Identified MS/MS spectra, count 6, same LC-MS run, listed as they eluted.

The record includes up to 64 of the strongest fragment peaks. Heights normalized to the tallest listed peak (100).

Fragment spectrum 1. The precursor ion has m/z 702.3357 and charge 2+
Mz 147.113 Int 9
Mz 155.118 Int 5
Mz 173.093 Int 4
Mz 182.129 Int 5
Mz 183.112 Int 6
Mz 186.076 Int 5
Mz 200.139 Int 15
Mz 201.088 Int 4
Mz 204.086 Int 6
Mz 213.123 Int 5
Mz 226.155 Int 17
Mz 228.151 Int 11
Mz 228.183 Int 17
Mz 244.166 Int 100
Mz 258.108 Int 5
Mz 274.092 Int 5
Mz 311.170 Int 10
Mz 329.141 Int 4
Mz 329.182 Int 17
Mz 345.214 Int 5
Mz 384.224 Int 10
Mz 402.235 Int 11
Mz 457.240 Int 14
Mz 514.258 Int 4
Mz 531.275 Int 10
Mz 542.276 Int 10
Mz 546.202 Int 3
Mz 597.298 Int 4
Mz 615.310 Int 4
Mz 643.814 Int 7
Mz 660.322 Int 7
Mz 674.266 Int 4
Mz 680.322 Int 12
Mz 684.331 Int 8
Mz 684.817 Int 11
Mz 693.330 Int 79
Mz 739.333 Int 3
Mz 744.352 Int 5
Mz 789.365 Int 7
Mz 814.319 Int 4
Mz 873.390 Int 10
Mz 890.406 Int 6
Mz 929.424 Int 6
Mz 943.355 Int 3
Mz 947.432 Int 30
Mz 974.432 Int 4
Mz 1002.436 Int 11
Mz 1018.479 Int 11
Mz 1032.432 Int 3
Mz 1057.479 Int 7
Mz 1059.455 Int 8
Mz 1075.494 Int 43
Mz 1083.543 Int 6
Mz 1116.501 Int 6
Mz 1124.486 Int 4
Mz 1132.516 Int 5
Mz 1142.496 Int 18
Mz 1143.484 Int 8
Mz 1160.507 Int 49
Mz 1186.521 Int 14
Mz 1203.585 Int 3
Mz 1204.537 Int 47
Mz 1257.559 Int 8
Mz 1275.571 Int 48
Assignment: KAEGAGTEEEGTPK
Est. probability: 0.99
Formula: C57H94N16O25
Explained intensity: 82%
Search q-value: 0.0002
Measured neutral mass: 1402.657 Da
Annotation:
Mz 147.113 Int 9 = y1
Mz 155.118 Int 5 = ?
Mz 173.093 Int 4 = int. AE-CO
Mz 182.129 Int 5 = b2-H2O
Mz 183.112 Int 6 = b2-NH3
Mz 186.076 Int 5 = ?
Mz 200.139 Int 15 = b2
Mz 201.088 Int 4 = int. AE
Mz 204.086 Int 6 = ?
Mz 213.123 Int 5 = ?
Mz 226.155 Int 17 = y2-H2O
Mz 228.151 Int 11 = ?
Mz 228.183 Int 17 = ?
Mz 244.166 Int 100 = y2
Mz 258.108 Int 5 = int. AEG
Mz 274.092 Int 5 = ?
Mz 311.170 Int 10 = b3-H2O
Mz 329.141 Int 4 = ?
Mz 329.182 Int 17 = b3
Mz 345.214 Int 5 = y3
Mz 384.224 Int 10 = y4-H2O
Mz 402.235 Int 11 = y4
Mz 457.240 Int 14 = b5
Mz 514.258 Int 4 = b6
Mz 531.275 Int 10 = y5
Mz 542.276 Int 10 = ?
Mz 546.202 Int 3 = ?
Mz 597.298 Int 4 = b7-H2O
Mz 615.310 Int 4 = b7
Mz 643.814 Int 7 = ?
Mz 660.322 Int 7 = y6
Mz 674.266 Int 4 = ?
Mz 680.322 Int 12 = ?
Mz 684.331 Int 8 = ?
Mz 684.817 Int 11 = ?
Mz 693.330 Int 79 = p-H2O^2+
Mz 739.333 Int 3 = ?
Mz 744.352 Int 5 = b8
Mz 789.365 Int 7 = y7
Mz 814.319 Int 4 = ?
Mz 873.390 Int 10 = b9
Mz 890.406 Int 6 = y8
Mz 929.424 Int 6 = y9-H2O
Mz 943.355 Int 3 = ?
Mz 947.432 Int 30 = y9
Mz 974.432 Int 4 = ?
Mz 1002.436 Int 11 = b10
Mz 1018.479 Int 11 = y10
Mz 1032.432 Int 3 = ?
Mz 1057.479 Int 7 = y11-H2O
Mz 1059.455 Int 8 = b11
Mz 1075.494 Int 43 = y11
Mz 1083.543 Int 6 = ?
Mz 1116.501 Int 6 = ?
Mz 1124.486 Int 4 = ?
Mz 1132.516 Int 5 = a12
Mz 1142.496 Int 18 = b12-H2O
Mz 1143.484 Int 8 = b12-NH3
Mz 1160.507 Int 49 = b12
Mz 1186.521 Int 14 = y12-H2O
Mz 1203.585 Int 3 = ?
Mz 1204.537 Int 47 = y12
Mz 1257.559 Int 8 = b13
Mz 1275.571 Int 48 = y13

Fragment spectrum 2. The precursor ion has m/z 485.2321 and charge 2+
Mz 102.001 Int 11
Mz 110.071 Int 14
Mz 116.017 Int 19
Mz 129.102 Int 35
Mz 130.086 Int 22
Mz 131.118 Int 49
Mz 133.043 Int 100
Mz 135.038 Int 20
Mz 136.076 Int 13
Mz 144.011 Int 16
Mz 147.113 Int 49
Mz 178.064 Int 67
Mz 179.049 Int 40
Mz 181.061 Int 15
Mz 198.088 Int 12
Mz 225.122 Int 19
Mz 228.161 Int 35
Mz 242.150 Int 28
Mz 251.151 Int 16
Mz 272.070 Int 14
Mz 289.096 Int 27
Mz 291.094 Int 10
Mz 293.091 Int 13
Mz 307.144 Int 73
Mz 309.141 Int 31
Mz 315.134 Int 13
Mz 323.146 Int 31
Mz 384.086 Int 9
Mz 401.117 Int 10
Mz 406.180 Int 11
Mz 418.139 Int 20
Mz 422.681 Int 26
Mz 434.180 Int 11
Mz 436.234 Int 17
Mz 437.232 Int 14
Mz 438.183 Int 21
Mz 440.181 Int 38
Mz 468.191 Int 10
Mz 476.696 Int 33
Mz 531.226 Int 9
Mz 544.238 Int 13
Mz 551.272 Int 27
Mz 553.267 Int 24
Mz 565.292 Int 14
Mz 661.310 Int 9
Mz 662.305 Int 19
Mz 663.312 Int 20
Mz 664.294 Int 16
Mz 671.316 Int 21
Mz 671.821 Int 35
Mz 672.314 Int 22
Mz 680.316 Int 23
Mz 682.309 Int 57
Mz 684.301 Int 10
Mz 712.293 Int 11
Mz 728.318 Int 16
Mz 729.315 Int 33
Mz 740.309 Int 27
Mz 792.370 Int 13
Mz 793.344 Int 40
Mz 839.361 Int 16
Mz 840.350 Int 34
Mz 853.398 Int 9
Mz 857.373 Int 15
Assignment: LQNAHLNC[Carbamidomethyl]
Est. probability: 0.90
Formula: C39H64N14O13S
Explained intensity: 17%
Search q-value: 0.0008
Measured neutral mass: 968.450 Da
Annotation:
Mz 102.001 Int 11 = ?
Mz 110.071 Int 14 = H immonium
Mz 116.017 Int 19 = ?
Mz 129.102 Int 35 = ?
Mz 130.086 Int 22 = ?
Mz 131.118 Int 49 = ?
Mz 133.043 Int 100 = C(cam) immonium
Mz 135.038 Int 20 = ?
Mz 136.076 Int 13 = ?
Mz 144.011 Int 16 = ?
Mz 147.113 Int 49 = ?
Mz 178.064 Int 67 = ?
Mz 179.049 Int 40 = y1
Mz 181.061 Int 15 = ?
Mz 198.088 Int 12 = ?
Mz 225.122 Int 19 = b2-NH3
Mz 228.161 Int 35 = ?
Mz 242.150 Int 28 = b2
Mz 251.151 Int 16 = ?
Mz 272.070 Int 14 = ?
Mz 289.096 Int 27 = ?
Mz 291.094 Int 10 = ?
Mz 293.091 Int 13 = y2
Mz 307.144 Int 73 = ?
Mz 309.141 Int 31 = ?
Mz 315.134 Int 13 = ?
Mz 323.146 Int 31 = ?
Mz 384.086 Int 9 = ?
Mz 401.117 Int 10 = ?
Mz 406.180 Int 11 = y3
Mz 418.139 Int 20 = ?
Mz 422.681 Int 26 = ?
Mz 434.180 Int 11 = ?
Mz 436.234 Int 17 = ?
Mz 437.232 Int 14 = ?
Mz 438.183 Int 21 = ?
Mz 440.181 Int 38 = ?
Mz 468.191 Int 10 = ?
Mz 476.696 Int 33 = ?
Mz 531.226 Int 9 = ?
Mz 544.238 Int 13 = ?
Mz 551.272 Int 27 = ?
Mz 553.267 Int 24 = ?
Mz 565.292 Int 14 = ?
Mz 661.310 Int 9 = ?
Mz 662.305 Int 19 = ?
Mz 663.312 Int 20 = ?
Mz 664.294 Int 16 = ?
Mz 671.316 Int 21 = ?
Mz 671.821 Int 35 = ?
Mz 672.314 Int 22 = ?
Mz 680.316 Int 23 = ?
Mz 682.309 Int 57 = ?
Mz 684.301 Int 10 = ?
Mz 712.293 Int 11 = ?
Mz 728.318 Int 16 = y6
Mz 729.315 Int 33 = ?
Mz 740.309 Int 27 = ?
Mz 792.370 Int 13 = ?
Mz 793.344 Int 40 = ?
Mz 839.361 Int 16 = y7-NH3
Mz 840.350 Int 34 = ?
Mz 853.398 Int 9 = ?
Mz 857.373 Int 15 = ?
Probably mixed in: C[Carbamidomethyl]QELMC[Carbamidomethyl]K, charge 2, m/z 484.70; its peaks: y1 (147.113) | b2 (289.096) | y2 (307.144) | b3 (418.139) | y3 (438.183) | b4 (531.226) | y4 (551.272) | y5 (680.316)

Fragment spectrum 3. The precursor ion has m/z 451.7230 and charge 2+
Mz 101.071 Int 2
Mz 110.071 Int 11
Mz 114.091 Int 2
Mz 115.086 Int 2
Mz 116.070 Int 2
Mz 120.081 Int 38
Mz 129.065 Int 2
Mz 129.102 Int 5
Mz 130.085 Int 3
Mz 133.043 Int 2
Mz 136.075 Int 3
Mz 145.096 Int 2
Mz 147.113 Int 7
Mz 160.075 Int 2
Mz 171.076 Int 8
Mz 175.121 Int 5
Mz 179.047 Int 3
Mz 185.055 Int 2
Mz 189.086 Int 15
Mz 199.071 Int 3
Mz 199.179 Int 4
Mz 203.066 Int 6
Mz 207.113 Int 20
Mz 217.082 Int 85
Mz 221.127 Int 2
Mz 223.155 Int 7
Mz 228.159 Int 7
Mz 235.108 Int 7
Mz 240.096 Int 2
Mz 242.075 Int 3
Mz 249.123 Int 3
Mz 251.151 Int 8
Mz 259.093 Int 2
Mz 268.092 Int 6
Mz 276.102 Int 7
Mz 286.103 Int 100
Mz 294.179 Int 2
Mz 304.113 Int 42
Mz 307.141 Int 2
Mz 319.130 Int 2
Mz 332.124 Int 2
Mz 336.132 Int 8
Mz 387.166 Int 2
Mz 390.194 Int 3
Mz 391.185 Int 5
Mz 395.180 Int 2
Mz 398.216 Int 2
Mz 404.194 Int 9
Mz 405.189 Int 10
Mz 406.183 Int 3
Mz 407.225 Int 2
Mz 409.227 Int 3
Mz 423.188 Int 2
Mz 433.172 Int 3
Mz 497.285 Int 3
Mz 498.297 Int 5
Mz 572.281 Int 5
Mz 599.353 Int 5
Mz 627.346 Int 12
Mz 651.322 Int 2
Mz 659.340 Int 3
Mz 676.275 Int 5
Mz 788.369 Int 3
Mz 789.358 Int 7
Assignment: IIRDEPC[Carbamidomethyl]
Est. probability: 0.90
Formula: C37H63N11O13S
Explained intensity: 10%
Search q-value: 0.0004
Measured neutral mass: 901.431 Da
Annotation:
Mz 101.071 Int 2 = ?
Mz 110.071 Int 11 = ?
Mz 114.091 Int 2 = ?
Mz 115.086 Int 2 = ?
Mz 116.070 Int 2 = ?
Mz 120.081 Int 38 = ?
Mz 129.065 Int 2 = ?
Mz 129.102 Int 5 = ?
Mz 130.085 Int 3 = ?
Mz 133.043 Int 2 = C(cam) immonium
Mz 136.075 Int 3 = ?
Mz 145.096 Int 2 = ?
Mz 147.113 Int 7 = ?
Mz 160.075 Int 2 = ?
Mz 171.076 Int 8 = ?
Mz 175.121 Int 5 = ?
Mz 179.047 Int 3 = y1
Mz 185.055 Int 2 = ?
Mz 189.086 Int 15 = ?
Mz 199.071 Int 3 = ?
Mz 199.179 Int 4 = a2
Mz 203.066 Int 6 = ?
Mz 207.113 Int 20 = ?
Mz 217.082 Int 85 = ?
Mz 221.127 Int 2 = ?
Mz 223.155 Int 7 = ?
Mz 228.159 Int 7 = ?
Mz 235.108 Int 7 = ?
Mz 240.096 Int 2 = ?
Mz 242.075 Int 3 = ?
Mz 249.123 Int 3 = ?
Mz 251.151 Int 8 = ?
Mz 259.093 Int 2 = ?
Mz 268.092 Int 6 = ?
Mz 276.102 Int 7 = y2
Mz 286.103 Int 100 = ?
Mz 294.179 Int 2 = ?
Mz 304.113 Int 42 = ?
Mz 307.141 Int 2 = ?
Mz 319.130 Int 2 = ?
Mz 332.124 Int 2 = ?
Mz 336.132 Int 8 = ?
Mz 387.166 Int 2 = ?
Mz 390.194 Int 3 = ?
Mz 391.185 Int 5 = ?
Mz 395.180 Int 2 = y6^2+
Mz 398.216 Int 2 = ?
Mz 404.194 Int 9 = ?
Mz 405.189 Int 10 = ?
Mz 406.183 Int 3 = ?
Mz 407.225 Int 2 = ?
Mz 409.227 Int 3 = ?
Mz 423.188 Int 2 = ?
Mz 433.172 Int 3 = ?
Mz 497.285 Int 3 = ?
Mz 498.297 Int 5 = b4
Mz 572.281 Int 5 = ?
Mz 599.353 Int 5 = a5
Mz 627.346 Int 12 = b5
Mz 651.322 Int 2 = ?
Mz 659.340 Int 3 = ?
Mz 676.275 Int 5 = y5
Mz 788.369 Int 3 = ?
Mz 789.358 Int 7 = y6

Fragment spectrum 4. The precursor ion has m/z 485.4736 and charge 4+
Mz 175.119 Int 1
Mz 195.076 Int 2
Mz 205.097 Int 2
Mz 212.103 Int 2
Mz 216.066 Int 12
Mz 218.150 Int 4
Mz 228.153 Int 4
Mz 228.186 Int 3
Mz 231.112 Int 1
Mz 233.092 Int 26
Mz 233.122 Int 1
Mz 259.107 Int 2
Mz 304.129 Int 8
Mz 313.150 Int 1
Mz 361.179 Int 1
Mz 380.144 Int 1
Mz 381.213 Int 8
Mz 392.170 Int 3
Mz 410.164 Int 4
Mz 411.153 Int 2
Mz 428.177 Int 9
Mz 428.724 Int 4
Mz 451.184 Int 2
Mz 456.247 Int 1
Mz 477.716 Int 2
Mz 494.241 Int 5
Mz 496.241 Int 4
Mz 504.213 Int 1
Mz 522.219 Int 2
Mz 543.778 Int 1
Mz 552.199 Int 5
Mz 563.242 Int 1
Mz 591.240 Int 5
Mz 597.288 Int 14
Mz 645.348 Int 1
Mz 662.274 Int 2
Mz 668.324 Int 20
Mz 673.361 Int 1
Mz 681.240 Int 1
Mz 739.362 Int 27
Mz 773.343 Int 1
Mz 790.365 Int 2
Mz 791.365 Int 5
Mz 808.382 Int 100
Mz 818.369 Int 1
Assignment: ISAHHVPNMVATEC[Carbamidomethyl]GC[Carbamidomethyl]R
Est. probability: 0.90
Formula: C78H127N27O25S3
Explained intensity: 7%
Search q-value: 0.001
Measured neutral mass: 1937.865 Da
Annotation:
Mz 175.119 Int 1 = y1
Mz 195.076 Int 2 = ?
Mz 205.097 Int 2 = ?
Mz 212.103 Int 2 = ?
Mz 216.066 Int 12 = ?
Mz 218.150 Int 4 = ?
Mz 228.153 Int 4 = ?
Mz 228.186 Int 3 = ?
Mz 231.112 Int 1 = ?
Mz 233.092 Int 26 = ?
Mz 233.122 Int 1 = ?
Mz 259.107 Int 2 = ?
Mz 304.129 Int 8 = ?
Mz 313.150 Int 1 = ?
Mz 361.179 Int 1 = ?
Mz 380.144 Int 1 = ?
Mz 381.213 Int 8 = ?
Mz 392.170 Int 3 = y3
Mz 410.164 Int 4 = ?
Mz 411.153 Int 2 = ?
Mz 428.177 Int 9 = ?
Mz 428.724 Int 4 = b8^2+
Mz 451.184 Int 2 = ?
Mz 456.247 Int 1 = ?
Mz 477.716 Int 2 = ?
Mz 494.241 Int 5 = b9^2+
Mz 496.241 Int 4 = ?
Mz 504.213 Int 1 = ?
Mz 522.219 Int 2 = ?
Mz 543.778 Int 1 = b10^2+
Mz 552.199 Int 5 = y4
Mz 563.242 Int 1 = ?
Mz 591.240 Int 5 = ?
Mz 597.288 Int 14 = ?
Mz 645.348 Int 1 = b6
Mz 662.274 Int 2 = ?
Mz 668.324 Int 20 = ?
Mz 673.361 Int 1 = ?
Mz 681.240 Int 1 = y5
Mz 739.362 Int 27 = ?
Mz 773.343 Int 1 = ?
Mz 790.365 Int 2 = ?
Mz 791.365 Int 5 = ?
Mz 808.382 Int 100 = ?
Mz 818.369 Int 1 = ?

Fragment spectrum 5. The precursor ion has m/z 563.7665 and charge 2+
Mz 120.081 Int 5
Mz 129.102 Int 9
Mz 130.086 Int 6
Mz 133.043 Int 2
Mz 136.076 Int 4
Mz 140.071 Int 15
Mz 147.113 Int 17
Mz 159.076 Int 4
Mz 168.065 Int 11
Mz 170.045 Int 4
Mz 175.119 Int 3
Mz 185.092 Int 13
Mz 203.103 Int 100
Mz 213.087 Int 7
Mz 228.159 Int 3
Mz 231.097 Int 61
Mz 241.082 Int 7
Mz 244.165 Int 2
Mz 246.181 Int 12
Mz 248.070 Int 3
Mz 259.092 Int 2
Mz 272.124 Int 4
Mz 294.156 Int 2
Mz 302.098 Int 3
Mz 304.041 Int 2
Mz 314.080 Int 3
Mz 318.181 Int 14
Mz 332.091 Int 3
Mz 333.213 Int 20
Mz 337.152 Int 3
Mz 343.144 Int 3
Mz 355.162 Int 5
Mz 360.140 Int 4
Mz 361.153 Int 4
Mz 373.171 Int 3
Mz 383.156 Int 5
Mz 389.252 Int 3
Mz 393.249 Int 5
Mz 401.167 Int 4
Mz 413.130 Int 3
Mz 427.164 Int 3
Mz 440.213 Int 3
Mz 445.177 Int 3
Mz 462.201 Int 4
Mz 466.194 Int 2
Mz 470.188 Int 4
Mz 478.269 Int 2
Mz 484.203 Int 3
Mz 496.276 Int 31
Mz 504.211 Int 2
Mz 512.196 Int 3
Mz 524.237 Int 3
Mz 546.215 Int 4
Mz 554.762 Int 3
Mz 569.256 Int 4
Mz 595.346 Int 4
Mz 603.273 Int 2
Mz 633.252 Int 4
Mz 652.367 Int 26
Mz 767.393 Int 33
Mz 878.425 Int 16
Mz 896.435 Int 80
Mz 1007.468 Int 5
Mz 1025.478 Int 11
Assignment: TEEDGVYSVK
Est. probability: 0.99
Formula: C48H75N11O20
Explained intensity: 74%
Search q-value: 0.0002
Measured neutral mass: 1125.518 Da
Annotation:
Mz 120.081 Int 5 = ?
Mz 129.102 Int 9 = y1-H2O
Mz 130.086 Int 6 = y1-NH3
Mz 133.043 Int 2 = ?
Mz 136.076 Int 4 = Y immonium
Mz 140.071 Int 15 = ?
Mz 147.113 Int 17 = y1
Mz 159.076 Int 4 = ?
Mz 168.065 Int 11 = ?
Mz 170.045 Int 4 = ?
Mz 175.119 Int 3 = ?
Mz 185.092 Int 13 = ?
Mz 203.103 Int 100 = a2
Mz 213.087 Int 7 = b2-H2O
Mz 228.159 Int 3 = ?
Mz 231.097 Int 61 = b2
Mz 241.082 Int 7 = int. EE-H2O
Mz 244.165 Int 2 = ?
Mz 246.181 Int 12 = y2
Mz 248.070 Int 3 = ?
Mz 259.092 Int 2 = int. EE
Mz 272.124 Int 4 = int. DGV
Mz 294.156 Int 2 = ?
Mz 302.098 Int 3 = int. EDG
Mz 304.041 Int 2 = ?
Mz 314.080 Int 3 = ?
Mz 318.181 Int 14 = ?
Mz 332.091 Int 3 = ?
Mz 333.213 Int 20 = y3
Mz 337.152 Int 3 = ?
Mz 343.144 Int 3 = ?
Mz 355.162 Int 5 = ?
Mz 360.140 Int 4 = b3
Mz 361.153 Int 4 = ?
Mz 373.171 Int 3 = ?
Mz 383.156 Int 5 = ?
Mz 389.252 Int 3 = ?
Mz 393.249 Int 5 = ?
Mz 401.167 Int 4 = int. EDGV
Mz 413.130 Int 3 = ?
Mz 427.164 Int 3 = ?
Mz 440.213 Int 3 = ?
Mz 445.177 Int 3 = ?
Mz 462.201 Int 4 = ?
Mz 466.194 Int 2 = ?
Mz 470.188 Int 4 = ?
Mz 478.269 Int 2 = y4-H2O
Mz 484.203 Int 3 = ?
Mz 496.276 Int 31 = y4
Mz 504.211 Int 2 = ?
Mz 512.196 Int 3 = ?
Mz 524.237 Int 3 = ?
Mz 546.215 Int 4 = ?
Mz 554.762 Int 3 = p-H2O^2+
Mz 569.256 Int 4 = ?
Mz 595.346 Int 4 = y5
Mz 603.273 Int 2 = ?
Mz 633.252 Int 4 = ?
Mz 652.367 Int 26 = y6
Mz 767.393 Int 33 = y7
Mz 878.425 Int 16 = y8-H2O
Mz 896.435 Int 80 = y8
Mz 1007.468 Int 5 = y9-H2O
Mz 1025.478 Int 11 = y9

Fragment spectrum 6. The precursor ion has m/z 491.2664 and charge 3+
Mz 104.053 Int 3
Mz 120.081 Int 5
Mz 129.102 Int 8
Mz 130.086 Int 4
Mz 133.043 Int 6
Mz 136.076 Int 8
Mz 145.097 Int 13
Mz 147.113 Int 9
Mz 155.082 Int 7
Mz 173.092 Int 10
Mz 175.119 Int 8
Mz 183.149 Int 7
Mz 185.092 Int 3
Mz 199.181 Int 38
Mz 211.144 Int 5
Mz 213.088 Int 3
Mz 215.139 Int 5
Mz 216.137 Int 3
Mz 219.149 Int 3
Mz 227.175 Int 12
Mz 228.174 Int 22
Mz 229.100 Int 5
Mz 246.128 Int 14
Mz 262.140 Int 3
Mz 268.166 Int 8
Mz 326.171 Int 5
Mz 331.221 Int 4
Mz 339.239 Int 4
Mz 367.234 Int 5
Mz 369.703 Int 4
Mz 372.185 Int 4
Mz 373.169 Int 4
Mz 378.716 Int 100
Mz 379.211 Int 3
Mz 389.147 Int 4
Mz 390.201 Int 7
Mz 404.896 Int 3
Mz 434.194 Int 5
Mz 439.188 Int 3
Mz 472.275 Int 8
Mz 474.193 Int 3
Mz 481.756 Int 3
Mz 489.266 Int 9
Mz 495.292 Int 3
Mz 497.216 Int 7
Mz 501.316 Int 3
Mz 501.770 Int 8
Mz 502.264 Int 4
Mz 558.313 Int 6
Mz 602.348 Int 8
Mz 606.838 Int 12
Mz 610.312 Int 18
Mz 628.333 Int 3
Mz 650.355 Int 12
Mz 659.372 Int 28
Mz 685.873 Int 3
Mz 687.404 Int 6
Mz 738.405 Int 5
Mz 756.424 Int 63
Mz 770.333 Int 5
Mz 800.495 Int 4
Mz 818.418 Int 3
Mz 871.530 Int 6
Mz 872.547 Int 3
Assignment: TASPLLQLSDDRR
Est. probability: 0.90
Formula: C61H106N20O22
Explained intensity: 15%
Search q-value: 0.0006
Measured neutral mass: 1470.777 Da
Annotation:
Mz 104.053 Int 3 = ?
Mz 120.081 Int 5 = ?
Mz 129.102 Int 8 = ?
Mz 130.086 Int 4 = ?
Mz 133.043 Int 6 = ?
Mz 136.076 Int 8 = ?
Mz 145.097 Int 13 = a2
Mz 147.113 Int 9 = ?
Mz 155.082 Int 7 = b2-H2O
Mz 173.092 Int 10 = b2
Mz 175.119 Int 8 = y1
Mz 183.149 Int 7 = ?
Mz 185.092 Int 3 = ?
Mz 199.181 Int 38 = ?
Mz 211.144 Int 5 = ?
Mz 213.088 Int 3 = ?
Mz 215.139 Int 5 = ?
Mz 216.137 Int 3 = ?
Mz 219.149 Int 3 = ?
Mz 227.175 Int 12 = ?
Mz 228.174 Int 22 = ?
Mz 229.100 Int 5 = ?
Mz 246.128 Int 14 = ?
Mz 262.140 Int 3 = ?
Mz 268.166 Int 8 = ?
Mz 326.171 Int 5 = ?
Mz 331.221 Int 4 = y2
Mz 339.239 Int 4 = ?
Mz 367.234 Int 5 = ?
Mz 369.703 Int 4 = ?
Mz 372.185 Int 4 = ?
Mz 373.169 Int 4 = ?
Mz 378.716 Int 100 = ?
Mz 379.211 Int 3 = ?
Mz 389.147 Int 4 = ?
Mz 390.201 Int 7 = ?
Mz 404.896 Int 3 = y10^3+
Mz 434.194 Int 5 = ?
Mz 439.188 Int 3 = ?
Mz 472.275 Int 8 = ?
Mz 474.193 Int 3 = ?
Mz 481.756 Int 3 = ?
Mz 489.266 Int 9 = ?
Mz 495.292 Int 3 = ?
Mz 497.216 Int 7 = ?
Mz 501.316 Int 3 = ?
Mz 501.770 Int 8 = y8^2+
Mz 502.264 Int 4 = ?
Mz 558.313 Int 6 = y9^2+
Mz 602.348 Int 8 = ?
Mz 606.838 Int 12 = y10^2+
Mz 610.312 Int 18 = ?
Mz 628.333 Int 3 = ?
Mz 650.355 Int 12 = y11^2+
Mz 659.372 Int 28 = ?
Mz 685.873 Int 3 = y12^2+
Mz 687.404 Int 6 = ?
Mz 738.405 Int 5 = ?
Mz 756.424 Int 63 = ?
Mz 770.333 Int 5 = ?
Mz 800.495 Int 4 = ?
Mz 818.418 Int 3 = ?
Mz 871.530 Int 6 = ?
Mz 872.547 Int 3 = ?
Probably mixed in: ILPGLVQDK, charge 2, m/z 491.80; its peaks: y1 (147.113) | b2 (227.175) | y2 (262.140) | y3 (390.201) | y4 (489.266) | y5 (602.348) | y6 (659.372) | y7 (756.424)

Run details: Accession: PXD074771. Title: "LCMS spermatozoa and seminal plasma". The sample was prepared from Equus caballus. Conditions of this sample: material: seminal plasma. Digestion of the proteins employed trypsin. Fragmentation by HCD; spectra measured on Q Exactive HF.